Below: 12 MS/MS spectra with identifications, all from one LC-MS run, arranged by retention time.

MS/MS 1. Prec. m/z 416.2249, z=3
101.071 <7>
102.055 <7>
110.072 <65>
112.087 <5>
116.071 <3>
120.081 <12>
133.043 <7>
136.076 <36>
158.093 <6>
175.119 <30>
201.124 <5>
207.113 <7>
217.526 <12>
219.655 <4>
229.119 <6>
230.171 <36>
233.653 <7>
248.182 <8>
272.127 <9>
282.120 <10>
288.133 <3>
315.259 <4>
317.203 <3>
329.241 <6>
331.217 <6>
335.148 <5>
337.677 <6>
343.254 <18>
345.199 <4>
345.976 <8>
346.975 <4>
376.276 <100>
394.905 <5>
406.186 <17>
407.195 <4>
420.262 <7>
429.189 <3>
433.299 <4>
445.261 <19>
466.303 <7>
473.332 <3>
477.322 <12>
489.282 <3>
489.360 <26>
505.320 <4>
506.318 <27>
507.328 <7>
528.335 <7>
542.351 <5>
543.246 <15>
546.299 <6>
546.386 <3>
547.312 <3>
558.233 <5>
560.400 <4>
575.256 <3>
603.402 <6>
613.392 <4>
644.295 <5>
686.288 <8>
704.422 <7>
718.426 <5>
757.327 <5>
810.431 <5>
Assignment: (+229.16)-LYPTHAC(+57.02)R (confidence 99%)
Explained peaks:
175.119: y1
335.148: y2
406.186: y3
543.246: y4
272.127: y4++
644.295: y5
343.254: b1
506.318: b2
704.422: b4
158.093: y1-NH3
315.259: a1
110.072: imm H
112.087: imm R-NH3
133.043: imm C(cam)
136.076: imm Y
230.171: cleaved tag

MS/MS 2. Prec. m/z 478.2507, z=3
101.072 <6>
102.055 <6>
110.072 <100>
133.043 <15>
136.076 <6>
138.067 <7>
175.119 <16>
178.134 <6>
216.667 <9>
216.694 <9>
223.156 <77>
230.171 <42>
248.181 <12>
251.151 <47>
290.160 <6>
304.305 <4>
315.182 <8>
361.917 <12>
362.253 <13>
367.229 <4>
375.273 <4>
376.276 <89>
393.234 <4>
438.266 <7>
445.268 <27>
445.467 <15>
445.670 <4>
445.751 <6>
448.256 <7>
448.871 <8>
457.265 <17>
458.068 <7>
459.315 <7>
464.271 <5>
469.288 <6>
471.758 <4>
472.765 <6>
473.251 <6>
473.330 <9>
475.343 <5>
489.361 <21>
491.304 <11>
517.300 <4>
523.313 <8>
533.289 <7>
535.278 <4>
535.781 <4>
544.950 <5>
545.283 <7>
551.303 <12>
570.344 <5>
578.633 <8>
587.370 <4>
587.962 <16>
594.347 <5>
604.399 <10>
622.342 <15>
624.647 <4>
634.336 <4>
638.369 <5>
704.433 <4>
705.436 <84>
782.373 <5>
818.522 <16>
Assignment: (+229.16)-YASAC(+57.02)QM(+15.99)K(+229.16) (confidence 99%)
Explained peaks:
376.276: y1
523.313: y2
393.234: b1
464.271: b2
551.303: b3
622.342: b4
782.373: b5
459.315: y2-CH4SO
587.370: y3-CH4SO
533.289: b3-H2O
594.347: a4
101.072: imm Q
133.043: imm C(cam)
136.076: imm Y
230.171: cleaved tag

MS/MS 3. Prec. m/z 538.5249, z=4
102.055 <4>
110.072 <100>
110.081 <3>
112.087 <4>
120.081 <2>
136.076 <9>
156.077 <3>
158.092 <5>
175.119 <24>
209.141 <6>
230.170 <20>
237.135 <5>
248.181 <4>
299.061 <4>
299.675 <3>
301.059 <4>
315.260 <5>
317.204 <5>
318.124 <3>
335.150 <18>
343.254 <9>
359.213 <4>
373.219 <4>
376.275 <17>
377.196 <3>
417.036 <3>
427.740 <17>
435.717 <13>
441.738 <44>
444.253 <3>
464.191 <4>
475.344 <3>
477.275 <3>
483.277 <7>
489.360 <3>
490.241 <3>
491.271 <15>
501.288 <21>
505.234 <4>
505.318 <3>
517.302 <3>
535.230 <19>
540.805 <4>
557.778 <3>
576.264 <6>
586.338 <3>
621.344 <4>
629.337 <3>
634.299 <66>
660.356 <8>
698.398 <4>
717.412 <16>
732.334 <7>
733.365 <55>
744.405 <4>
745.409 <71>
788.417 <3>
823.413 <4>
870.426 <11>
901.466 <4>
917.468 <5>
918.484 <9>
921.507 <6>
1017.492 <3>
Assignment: (+229.16)-EVYM(+15.99)GNVIQGGEGQAPTR (confidence 90%)
Explained peaks:
175.119: y1
373.219: y3
444.253: y4
629.337: y6
359.213: b1
621.344: b3
158.092: y1-NH3
102.055: imm E
112.087: imm R-NH3
136.076: imm Y
230.170: cleaved tag
Probable co-eluting peptide: (+229.16)-SPSPFHVVAEC(+57.02)R [z=3] - y2 335.150, y3 464.191, b3 501.288, y4 535.230, y5 634.299, y6 733.365, b5 745.409, y7 870.426, y8 1017.492

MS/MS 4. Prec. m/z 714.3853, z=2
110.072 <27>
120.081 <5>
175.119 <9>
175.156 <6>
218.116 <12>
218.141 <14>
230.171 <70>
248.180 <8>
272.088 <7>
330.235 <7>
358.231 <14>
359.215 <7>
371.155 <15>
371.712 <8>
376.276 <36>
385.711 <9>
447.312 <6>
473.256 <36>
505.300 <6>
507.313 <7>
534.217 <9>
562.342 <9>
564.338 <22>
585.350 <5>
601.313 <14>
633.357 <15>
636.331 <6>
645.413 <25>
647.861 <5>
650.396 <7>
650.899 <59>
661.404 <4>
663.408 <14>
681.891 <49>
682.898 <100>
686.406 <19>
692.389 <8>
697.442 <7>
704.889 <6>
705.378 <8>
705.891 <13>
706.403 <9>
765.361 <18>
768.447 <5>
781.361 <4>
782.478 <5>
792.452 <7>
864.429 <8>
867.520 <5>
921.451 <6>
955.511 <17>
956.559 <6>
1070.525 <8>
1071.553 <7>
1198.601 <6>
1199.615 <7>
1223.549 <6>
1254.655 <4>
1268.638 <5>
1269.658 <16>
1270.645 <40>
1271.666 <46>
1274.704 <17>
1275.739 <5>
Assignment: (+229.16)-QDYEVGMK(+229.16) (confidence 99%)
Explained peaks:
376.276: y1
507.313: y2
564.338: y3
663.408: y4
792.452: y5
955.511: y6
1070.525: y7
358.231: b1
473.256: b2
765.361: b4
864.429: b5
921.451: b6
330.235: a1
705.378: precursor-H2O++
230.171: cleaved tag

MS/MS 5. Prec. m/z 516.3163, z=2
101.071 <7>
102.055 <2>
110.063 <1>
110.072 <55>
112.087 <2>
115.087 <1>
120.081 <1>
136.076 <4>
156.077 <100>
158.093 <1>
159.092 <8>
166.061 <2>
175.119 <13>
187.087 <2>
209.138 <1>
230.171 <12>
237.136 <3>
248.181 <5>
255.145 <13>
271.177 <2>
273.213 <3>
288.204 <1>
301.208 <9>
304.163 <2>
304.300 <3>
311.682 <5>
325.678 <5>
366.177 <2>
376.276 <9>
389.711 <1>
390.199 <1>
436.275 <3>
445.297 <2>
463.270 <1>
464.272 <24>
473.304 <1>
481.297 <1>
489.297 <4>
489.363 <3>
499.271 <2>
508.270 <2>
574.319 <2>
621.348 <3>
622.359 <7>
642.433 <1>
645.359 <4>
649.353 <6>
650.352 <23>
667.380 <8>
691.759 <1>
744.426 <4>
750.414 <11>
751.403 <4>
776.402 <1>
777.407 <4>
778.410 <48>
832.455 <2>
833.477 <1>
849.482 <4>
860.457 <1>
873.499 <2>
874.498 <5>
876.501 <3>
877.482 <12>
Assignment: (+229.16)-C(+57.02)AIAVIR (confidence 90%)
Explained peaks:
175.119: y1
288.204: y2
642.433: y6
390.199: b1
574.319: b3
645.359: b4
744.426: b5
158.093: y1-NH3
271.177: y2-NH3
112.087: imm R-NH3
230.171: cleaved tag

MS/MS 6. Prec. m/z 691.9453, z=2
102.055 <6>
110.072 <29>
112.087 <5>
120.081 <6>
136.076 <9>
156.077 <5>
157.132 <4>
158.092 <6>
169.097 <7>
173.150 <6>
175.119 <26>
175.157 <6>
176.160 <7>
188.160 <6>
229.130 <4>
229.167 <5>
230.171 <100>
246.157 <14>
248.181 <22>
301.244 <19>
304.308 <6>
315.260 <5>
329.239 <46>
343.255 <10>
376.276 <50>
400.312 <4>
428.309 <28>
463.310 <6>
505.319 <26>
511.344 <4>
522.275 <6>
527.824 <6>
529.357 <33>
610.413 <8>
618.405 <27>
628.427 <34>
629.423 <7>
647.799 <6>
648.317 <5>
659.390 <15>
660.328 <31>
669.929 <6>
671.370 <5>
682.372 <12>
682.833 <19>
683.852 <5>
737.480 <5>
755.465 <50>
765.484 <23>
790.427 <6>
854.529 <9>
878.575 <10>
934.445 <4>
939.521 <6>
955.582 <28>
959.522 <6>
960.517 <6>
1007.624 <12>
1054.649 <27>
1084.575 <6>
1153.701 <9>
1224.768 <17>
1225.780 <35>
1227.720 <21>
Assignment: (+229.16)-VVTVHLEK(+229.16) (confidence 99%)
Explained peaks:
376.276: y1
505.319: y2
618.405: y3
755.465: y4
854.529: y5
955.582: y6
1054.649: y7
527.824: y7++
329.239: b1
428.309: b2
529.357: b3
628.427: b4
765.484: b5
878.575: b6
1007.624: b7
511.344: b3-H2O
610.413: b4-H2O
301.244: a1
400.312: a2
102.055: imm E
110.072: imm H
230.171: cleaved tag

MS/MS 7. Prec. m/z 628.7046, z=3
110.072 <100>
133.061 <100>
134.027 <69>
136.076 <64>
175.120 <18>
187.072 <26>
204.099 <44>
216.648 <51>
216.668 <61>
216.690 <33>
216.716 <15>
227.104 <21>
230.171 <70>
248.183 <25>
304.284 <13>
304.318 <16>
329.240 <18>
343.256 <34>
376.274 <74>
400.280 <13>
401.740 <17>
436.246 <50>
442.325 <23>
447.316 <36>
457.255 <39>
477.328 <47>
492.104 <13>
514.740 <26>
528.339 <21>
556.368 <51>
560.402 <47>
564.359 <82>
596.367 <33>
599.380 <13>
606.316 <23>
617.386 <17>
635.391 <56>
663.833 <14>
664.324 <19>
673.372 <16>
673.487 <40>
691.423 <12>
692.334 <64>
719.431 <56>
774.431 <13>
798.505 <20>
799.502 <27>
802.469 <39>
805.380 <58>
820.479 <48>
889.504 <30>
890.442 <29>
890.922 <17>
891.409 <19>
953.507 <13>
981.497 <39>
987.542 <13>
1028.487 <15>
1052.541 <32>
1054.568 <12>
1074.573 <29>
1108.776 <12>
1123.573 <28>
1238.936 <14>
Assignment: (+229.16)-NTDLTVNSHLIAK(+229.16) (confidence 99%)
Explained peaks:
376.274: y1
447.316: y2
560.402: y3
673.487: y4
673.372: b4
774.431: b5
987.542: b7
1074.573: b8
606.316: b9++
110.072: imm H
230.171: cleaved tag

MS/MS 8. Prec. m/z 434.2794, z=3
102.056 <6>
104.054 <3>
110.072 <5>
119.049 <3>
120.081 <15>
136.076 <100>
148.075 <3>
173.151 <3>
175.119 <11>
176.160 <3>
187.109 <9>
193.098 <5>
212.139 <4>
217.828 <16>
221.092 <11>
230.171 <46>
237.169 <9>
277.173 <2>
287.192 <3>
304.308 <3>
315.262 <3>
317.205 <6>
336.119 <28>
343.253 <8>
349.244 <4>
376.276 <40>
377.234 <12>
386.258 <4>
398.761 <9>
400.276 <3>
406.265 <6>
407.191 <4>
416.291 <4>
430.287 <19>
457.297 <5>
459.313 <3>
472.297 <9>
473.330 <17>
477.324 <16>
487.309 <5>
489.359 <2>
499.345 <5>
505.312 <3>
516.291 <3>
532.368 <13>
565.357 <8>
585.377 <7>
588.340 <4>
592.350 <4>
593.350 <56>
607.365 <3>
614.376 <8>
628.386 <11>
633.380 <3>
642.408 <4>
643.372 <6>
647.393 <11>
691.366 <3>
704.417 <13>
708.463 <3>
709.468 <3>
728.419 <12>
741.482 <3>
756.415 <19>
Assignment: (+229.16)-VGLELSPK(+229.16) (confidence 90%)
Explained peaks:
376.276: y1
473.330: y2
237.169: y2++
386.258: b2
499.345: b3
628.386: b4
741.482: b5
102.056: imm E
230.171: cleaved tag

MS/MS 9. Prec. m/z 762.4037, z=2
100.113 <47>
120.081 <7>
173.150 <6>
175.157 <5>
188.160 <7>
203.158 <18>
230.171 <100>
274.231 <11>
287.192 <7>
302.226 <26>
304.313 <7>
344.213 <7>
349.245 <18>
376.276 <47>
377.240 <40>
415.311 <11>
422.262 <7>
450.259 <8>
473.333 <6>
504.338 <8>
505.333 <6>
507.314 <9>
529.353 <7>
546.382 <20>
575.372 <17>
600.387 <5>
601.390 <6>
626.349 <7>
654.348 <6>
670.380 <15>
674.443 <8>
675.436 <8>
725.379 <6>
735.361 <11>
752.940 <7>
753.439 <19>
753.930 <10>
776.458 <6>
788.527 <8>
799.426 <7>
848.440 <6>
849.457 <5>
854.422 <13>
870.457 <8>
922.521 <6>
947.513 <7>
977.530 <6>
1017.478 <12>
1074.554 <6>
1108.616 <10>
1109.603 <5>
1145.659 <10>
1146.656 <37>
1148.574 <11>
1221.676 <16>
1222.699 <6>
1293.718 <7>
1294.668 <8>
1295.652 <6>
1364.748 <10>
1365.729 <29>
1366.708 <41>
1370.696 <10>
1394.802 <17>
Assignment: (+229.16)-GYGFAEYMK(+229.16) (confidence 99%)
Explained peaks:
376.276: y1
507.314: y2
670.380: y3
799.426: y4
870.457: y5
1074.554: y7
287.192: b1
450.259: b2
654.348: b4
725.379: b5
854.422: b6
1017.478: b7
422.262: a2
626.349: a4
120.081: imm F
230.171: cleaved tag

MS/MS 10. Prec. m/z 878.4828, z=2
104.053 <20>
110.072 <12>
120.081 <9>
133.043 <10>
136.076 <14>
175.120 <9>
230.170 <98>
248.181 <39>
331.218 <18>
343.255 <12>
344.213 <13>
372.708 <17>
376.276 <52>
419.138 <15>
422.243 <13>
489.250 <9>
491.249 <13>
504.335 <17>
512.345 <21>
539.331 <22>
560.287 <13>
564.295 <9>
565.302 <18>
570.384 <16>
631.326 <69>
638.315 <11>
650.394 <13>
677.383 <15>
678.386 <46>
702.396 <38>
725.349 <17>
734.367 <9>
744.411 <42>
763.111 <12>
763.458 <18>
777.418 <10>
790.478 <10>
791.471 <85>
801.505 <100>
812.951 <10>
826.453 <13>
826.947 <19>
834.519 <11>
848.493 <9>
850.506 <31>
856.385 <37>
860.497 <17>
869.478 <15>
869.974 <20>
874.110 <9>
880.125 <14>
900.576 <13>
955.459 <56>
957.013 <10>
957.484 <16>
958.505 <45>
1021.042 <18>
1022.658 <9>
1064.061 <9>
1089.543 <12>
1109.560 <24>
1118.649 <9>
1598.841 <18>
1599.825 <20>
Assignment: (+229.16)-TC(+57.02)FSMVPSLQK(+229.16) (confidence 99%)
Explained peaks:
376.276: y1
504.335: y2
801.505: y5
900.576: y6
1118.649: y8
331.218: b1
491.249: b2
638.315: b3
725.349: b4
856.385: b5
955.459: b6
869.478: precursor-H2O++
869.974: precursor-NH3++
104.053: imm M
120.081: imm F
133.043: imm C(cam)
230.170: cleaved tag

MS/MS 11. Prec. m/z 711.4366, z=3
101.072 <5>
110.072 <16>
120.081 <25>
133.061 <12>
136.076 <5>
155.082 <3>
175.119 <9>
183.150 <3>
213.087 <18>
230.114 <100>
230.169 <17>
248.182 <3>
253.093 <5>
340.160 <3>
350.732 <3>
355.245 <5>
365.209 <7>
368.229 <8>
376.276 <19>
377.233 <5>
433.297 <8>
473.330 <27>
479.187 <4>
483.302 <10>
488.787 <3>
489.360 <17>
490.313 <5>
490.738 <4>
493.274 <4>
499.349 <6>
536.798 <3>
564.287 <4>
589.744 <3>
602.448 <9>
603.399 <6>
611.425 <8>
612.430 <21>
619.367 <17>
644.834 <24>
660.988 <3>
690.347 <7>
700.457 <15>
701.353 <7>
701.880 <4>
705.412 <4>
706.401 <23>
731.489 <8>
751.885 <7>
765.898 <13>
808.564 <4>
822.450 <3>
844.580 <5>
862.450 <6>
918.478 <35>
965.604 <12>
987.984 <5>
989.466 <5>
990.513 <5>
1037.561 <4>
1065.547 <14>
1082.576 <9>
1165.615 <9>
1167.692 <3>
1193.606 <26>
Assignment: (+229.16)-GLVLPVGGSSAPGPLQPK(+229.16) (confidence 90%)
Explained peaks:
376.276: y1
473.330: y2
965.604: y7
483.302: y7++
499.349: b3
612.430: b4
808.564: b6
1167.692: b11
101.072: imm Q
230.169: cleaved tag

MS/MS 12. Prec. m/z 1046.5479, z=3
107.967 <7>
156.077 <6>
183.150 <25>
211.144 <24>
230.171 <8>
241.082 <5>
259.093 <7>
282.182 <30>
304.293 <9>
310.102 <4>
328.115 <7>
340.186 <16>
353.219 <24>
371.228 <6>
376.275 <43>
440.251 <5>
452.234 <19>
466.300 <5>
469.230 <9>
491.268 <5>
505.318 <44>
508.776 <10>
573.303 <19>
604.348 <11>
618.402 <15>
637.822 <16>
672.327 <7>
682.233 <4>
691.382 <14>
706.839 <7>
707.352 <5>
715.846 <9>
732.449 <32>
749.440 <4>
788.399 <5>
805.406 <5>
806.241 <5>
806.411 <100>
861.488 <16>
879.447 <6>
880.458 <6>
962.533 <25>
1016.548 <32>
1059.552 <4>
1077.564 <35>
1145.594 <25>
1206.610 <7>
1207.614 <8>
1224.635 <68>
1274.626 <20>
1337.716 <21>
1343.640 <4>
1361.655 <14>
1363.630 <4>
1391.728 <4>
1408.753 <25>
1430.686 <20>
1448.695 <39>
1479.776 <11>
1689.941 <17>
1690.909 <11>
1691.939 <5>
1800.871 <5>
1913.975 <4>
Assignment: (+229.16)-SSSLSDPLEESSPIAAIFDTENLEK(+229.16) (confidence 99%)
Explained peaks:
376.275: y1
505.318: y2
618.402: y3
732.449: y4
861.488: y5
962.533: y6
1077.564: y7
1224.635: y8
1337.716: y9
1408.753: y10
1479.776: y11
1689.941: y13
491.268: b3
604.348: b4
691.382: b5
806.411: b6
1016.548: b8
1145.594: b9
1274.626: b10
1361.655: b11
1448.695: b12
1913.975: b17
1059.552: y7-H2O
1206.610: y8-H2O
1207.614: y8-NH3
1391.728: y10-NH3
880.458: y14-NH3++
788.399: b6-H2O
1343.640: b11-H2O
1430.686: b12-H2O
183.150: internal PL-CO
211.144: internal PL
241.082: internal EE-H2O
259.093: internal EE
282.182: internal PIA
340.186: internal PLE
353.219: internal PIAA
466.300: internal PIAAI
469.230: internal PLEE
230.171: cleaved tag

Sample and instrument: The sample material stems from Rattus norvegicus. Sample details: material: adenohypophysis; multiplexed conditions: negative control and GnRH (gonadorelin) treated. Protein cleavage by trypsin. Run on Q Exactive HF, fragmented with HCD.